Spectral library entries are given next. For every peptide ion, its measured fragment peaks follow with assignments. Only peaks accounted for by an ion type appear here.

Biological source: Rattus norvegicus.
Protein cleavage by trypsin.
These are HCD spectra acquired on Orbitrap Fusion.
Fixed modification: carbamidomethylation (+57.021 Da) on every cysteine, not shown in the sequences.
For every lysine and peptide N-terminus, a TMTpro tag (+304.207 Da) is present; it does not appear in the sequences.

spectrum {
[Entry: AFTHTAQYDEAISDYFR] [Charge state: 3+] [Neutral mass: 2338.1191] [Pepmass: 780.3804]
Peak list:
120.081 [97] "imm. F"
136.076 [140] "imm. Y"
175.119 [279] "y1"
211.119 [66] "int TH-CO"
221.103 [81] "int TH-H2O"
239.114 [154] "int TH"
245.077 [72] "int DE"
279.097 [64] "int YD"
305.161 [106] "y2-NH3"
305.214 [91] "cleaved tag"
316.114 [97] "int DEA"
322.187 [77] "y2"
366.130 [70] "int SDY"
372.211 [255] "b4-H2O^2"
376.252 [256] "b1"
381.217 [619] "b4^2"
422.735 [870] "b5-H2O^2"
431.741 [543] "b5^2"
458.254 [392] "b6-H2O^2"
467.259 [204] "b6^2"
468.224 [76] "y3-NH3"
479.177 [69] "int YDEA"
485.251 [805] "y3"
495.325 [78] "a2"
522.283 [102] "b7-H2O^2"
523.320 [462] "b2"
531.289 [310] "b7^2"
596.373 [83] "a3"
606.357 [274] "b3-H2O"
612.819 [61] "b8^2"
624.367 [1000] "b3"
661.328 [94] "b9-H2O^2"
670.334 [162] "b9^2"
687.310 [298] "y5"
733.432 [66] "a4"
734.854 [76] "b10^2"
761.427 [98] "b4"
800.394 [178] "y6"
871.431 [313] "y7"
1000.473 [439] "y8"
1115.499 [352] "y9"
1278.563 [347] "y10"
1389.600 [120] "y11-NH3"
1406.624 [175] "y11"
1477.659 [223] "y12"
1578.708 [77] "y13"
}
Posterior probability: 0.99

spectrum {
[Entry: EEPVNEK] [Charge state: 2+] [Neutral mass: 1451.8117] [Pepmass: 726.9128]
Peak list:
169.133 [49] "int PV-CO"
197.128 [27] "int PV"
244.092 [28] "int NE"
305.214 [337] "cleaved tag"
311.172 [38] "int PVN"
406.262 [140] "a1"
434.257 [813] "b1"
440.214 [70] "int EPVN"
451.320 [553] "y1"
535.304 [299] "a2"
562.352 [46] "y2-H2O"
563.299 [1000] "b2"
580.362 [262] "y2"
660.352 [183] "b3"
677.379 [38] "y3-NH3"
694.405 [537] "y3"
717.908 [59] "precursor-H2O^2"
718.401 [104] "precursor-NH3^2"
731.426 [168] "a4"
759.420 [346] "b4"
776.445 [28] "y4-NH3"
793.474 [34] "y4"
845.467 [45] "a5"
873.463 [216] "b5"
873.506 [37] "y5-NH3"
890.526 [872] "y5"
974.511 [63] "a6"
1001.558 [86] "y6-H2O"
1002.504 [225] "b6"
1019.569 [172] "y6"
}
Posterior probability: 0.99

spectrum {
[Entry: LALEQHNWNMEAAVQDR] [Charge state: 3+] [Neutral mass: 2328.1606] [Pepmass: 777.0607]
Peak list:
158.092 [105] "y1-NH3"
159.092 [107] "imm. W"
175.119 [929] "y1"
252.109 [289] "int HN"
273.135 [92] "int NW-CO"
301.130 [178] "int NW"
305.214 [321] "cleaved tag"
390.304 [212] "a1"
401.178 [93] "y3-NH3"
418.204 [174] "y3"
418.299 [901] "b1"
489.336 [790] "b2"
498.794 [326] "b6^2"
517.273 [139] "y4"
547.301 [125] "b7-NH3^2"
555.815 [566] "b7^2"
574.425 [72] "a3"
588.310 [242] "y5"
602.420 [894] "b3"
648.854 [132] "b8^2"
659.347 [465] "y6"
703.467 [125] "a4"
705.875 [162] "b9^2"
731.462 [941] "b4"
771.391 [130] "b10^2"
788.389 [329] "y7"
831.526 [152] "a5"
859.520 [1000] "b5"
919.430 [432] "y8"
1016.448 [140] "y9-NH3"
1033.473 [567] "y9"
1219.551 [572] "y10"
1316.567 [100] "y11-NH3"
1333.594 [390] "y11"
1470.653 [97] "y12"
1471.659 [99] "y12+i"
}
Posterior probability: 0.99

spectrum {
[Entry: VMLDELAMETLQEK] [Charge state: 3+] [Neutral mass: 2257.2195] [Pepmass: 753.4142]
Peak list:
175.090 [54] "int AM-CO"
187.144 [81] "int TL-CO"
203.085 [51] "int AM"
213.087 [96] "int ET-H2O"
215.139 [38] "int TL"
229.118 [35] "int LD"
231.098 [26] "int ET"
233.095 [34] "int ME-CO"
242.150 [34] "int LQ"
245.077 [126] "int DE"
258.108 [26] "int QE"
261.090 [118] "int ME"
305.214 [81] "cleaved tag"
344.127 [142] "int MET-H2O"
345.709 [82] "y3-H2O^2"
358.161 [43] "int LDE"
360.159 [27] "int MLD"
362.138 [48] "int MET"
376.288 [40] "a1"
404.283 [205] "b1"
451.320 [512] "y1"
535.323 [227] "b2"
562.352 [85] "y2-H2O"
580.362 [378] "y2"
648.407 [200] "b3"
690.410 [55] "y3-H2O"
691.394 [185] "y3-NH3"
708.421 [319] "y3"
763.434 [372] "b4"
821.505 [95] "y4"
864.481 [34] "a5"
892.476 [1000] "b5"
922.553 [85] "y5"
977.567 [24] "a6"
1005.561 [291] "b6"
1051.595 [30] "y6"
1076.597 [356] "b7"
1182.635 [17] "y7"
1207.637 [32] "b8"
1336.681 [19] "b9"
1419.718 [20] "b10-H2O"
}
Posterior probability: 0.99

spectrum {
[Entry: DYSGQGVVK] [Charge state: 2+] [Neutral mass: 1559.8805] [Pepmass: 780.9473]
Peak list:
305.214 [321] "cleaved tag"
392.246 [28] "a1"
420.241 [901] "b1"
451.320 [1000] "y1"
550.388 [597] "y2"
555.309 [136] "a2"
583.304 [308] "b2"
642.341 [57] "a3"
649.457 [89] "y3"
670.336 [307] "b3"
706.478 [387] "y4"
727.358 [156] "b4"
771.941 [33] "precursor-H2O^2"
772.435 [48] "precursor-NH3^2"
827.422 [117] "a5"
834.536 [51] "y5"
855.416 [372] "b5"
891.558 [221] "y6"
912.438 [495] "b6"
978.590 [129] "y7"
983.512 [237] "a7"
994.480 [35] "b7-NH3"
1011.506 [630] "b7"
1082.577 [48] "a8"
1093.554 [27] "b8-NH3"
1110.574 [399] "b8"
1141.653 [209] "y8"
}
Posterior probability: 0.99